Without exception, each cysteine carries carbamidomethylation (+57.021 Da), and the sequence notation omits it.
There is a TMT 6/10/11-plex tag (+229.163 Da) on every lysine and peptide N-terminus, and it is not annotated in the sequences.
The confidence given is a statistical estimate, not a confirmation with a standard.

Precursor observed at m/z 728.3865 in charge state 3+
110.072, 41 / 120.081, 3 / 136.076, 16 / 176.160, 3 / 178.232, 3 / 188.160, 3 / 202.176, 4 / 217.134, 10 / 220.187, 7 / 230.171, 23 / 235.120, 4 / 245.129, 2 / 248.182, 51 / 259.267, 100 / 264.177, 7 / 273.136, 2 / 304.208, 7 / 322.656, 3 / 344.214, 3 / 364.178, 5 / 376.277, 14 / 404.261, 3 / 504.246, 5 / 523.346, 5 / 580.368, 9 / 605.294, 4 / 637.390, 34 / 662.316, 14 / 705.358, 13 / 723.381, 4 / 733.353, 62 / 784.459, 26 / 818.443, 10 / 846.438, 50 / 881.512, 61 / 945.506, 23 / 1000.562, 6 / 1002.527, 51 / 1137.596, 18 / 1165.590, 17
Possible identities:
* NCTGAIVGYHPFGGFK	99%
Chemical formula: C95[13C]8H153N23[15N]2O25S
Calculated mass: 2182.1399 Da
Precursor error: -1.0 ppm
Matched intensity: 71%
Source protein: 1-pyrroline-5-carboxylate dehydrogenase 2 (putC, P94391)
Protein positions: 473-488
Stretches of unproven order: none
Fragment ions: {"110.072": "H immonium", "120.081": "F immonium", "136.076": "Y immonium", "217.134": "internal PF-CO", "230.171": "whole tag", "235.120": "internal HP", "245.129": "internal PF", "344.214": "b1", "376.277": "y1", "504.246": "b2", "523.346": "y2", "580.368": "y3", "605.294": "b3", "637.390": "y4", "662.316": "b4", "705.358": "a5", "733.353": "b5", "784.459": "y5", "818.443": "a6", "846.438": "b6", "881.512": "y6", "945.506": "b7", "1002.527": "b8", "1137.596": "a9", "1165.590": "b9"}

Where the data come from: Species: Bacillus subtilis PY79. Sample details: strain: PY79; material: mature spores; extract: high pH reversed-phase peptide fraction; fraction: 8. Peptides were produced with trypsin as the protease. Acquired on Orbitrap Fusion.